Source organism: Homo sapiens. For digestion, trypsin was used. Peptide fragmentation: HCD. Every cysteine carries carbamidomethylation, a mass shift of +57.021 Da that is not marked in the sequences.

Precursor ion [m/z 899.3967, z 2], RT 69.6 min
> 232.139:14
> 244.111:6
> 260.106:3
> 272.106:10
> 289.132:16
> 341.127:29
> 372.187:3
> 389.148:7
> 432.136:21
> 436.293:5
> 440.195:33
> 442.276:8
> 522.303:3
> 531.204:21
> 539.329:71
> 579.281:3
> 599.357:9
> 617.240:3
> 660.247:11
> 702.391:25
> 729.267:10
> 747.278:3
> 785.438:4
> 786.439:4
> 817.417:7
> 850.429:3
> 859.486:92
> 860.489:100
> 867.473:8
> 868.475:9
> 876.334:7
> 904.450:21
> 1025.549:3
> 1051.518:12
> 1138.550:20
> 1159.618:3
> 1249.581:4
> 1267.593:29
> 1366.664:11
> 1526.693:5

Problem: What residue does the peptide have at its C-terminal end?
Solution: Arginine, symbol R.

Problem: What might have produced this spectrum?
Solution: [Carbamyl]-PMCVESFSDYPPLGR
Est. probability: 0.99

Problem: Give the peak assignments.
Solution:
ion	m/z
y_5	539.329
y_11	1267.593
y_6	702.391
y_8	904.450
b_3	432.136
b_4	531.204
y_10	1138.550
y_2	232.139
y_9	1051.518
y_12	1366.664
b_5	660.247
b_2	272.106
b_6-H2O	729.267
y_4	442.276
b_7-H2O	876.334
y_7	817.417
CVE internal	389.148
a_2	244.111
y_13	1526.693
y_11-H2O	1249.581
CV internal	260.106
y_5-NH3	522.303
b_6	747.278